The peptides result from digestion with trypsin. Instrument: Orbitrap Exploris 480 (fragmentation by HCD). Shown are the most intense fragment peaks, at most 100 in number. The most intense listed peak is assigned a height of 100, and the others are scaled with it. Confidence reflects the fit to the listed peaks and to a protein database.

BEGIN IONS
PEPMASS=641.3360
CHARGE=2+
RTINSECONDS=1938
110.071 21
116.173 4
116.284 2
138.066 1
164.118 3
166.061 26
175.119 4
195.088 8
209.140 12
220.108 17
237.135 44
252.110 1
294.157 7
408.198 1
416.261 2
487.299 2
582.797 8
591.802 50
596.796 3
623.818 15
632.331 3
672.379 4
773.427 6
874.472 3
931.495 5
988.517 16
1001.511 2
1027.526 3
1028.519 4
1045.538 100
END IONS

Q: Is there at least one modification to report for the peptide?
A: No, none.

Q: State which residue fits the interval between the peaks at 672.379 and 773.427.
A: Observed difference: 101.048. Matching residue: threonine (T). Residue mass: 101.048.

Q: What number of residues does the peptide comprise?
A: Its length is 14 residues.

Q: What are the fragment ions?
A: 110.071 [H immonium], 175.119 [y1], 195.088 [internal HG], 209.140 [a2], 237.135 [b2], 252.110 [internal HGG], 294.157 [b3], 408.198 [b5], 416.261 [y4], 487.299 [y5], 582.797 [y13-H2O^2], 591.802 [y13^2], 632.331 [parent-H2O^2], 672.379 [y7], 773.427 [y8], 874.472 [y9], 931.495 [y10], 988.517 [y11], 1027.526 [y12-H2O], 1028.519 [y12-NH3], 1045.538 [y12]

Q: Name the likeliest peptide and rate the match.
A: VHGGGTTGQAGALR
P(correct): 0.99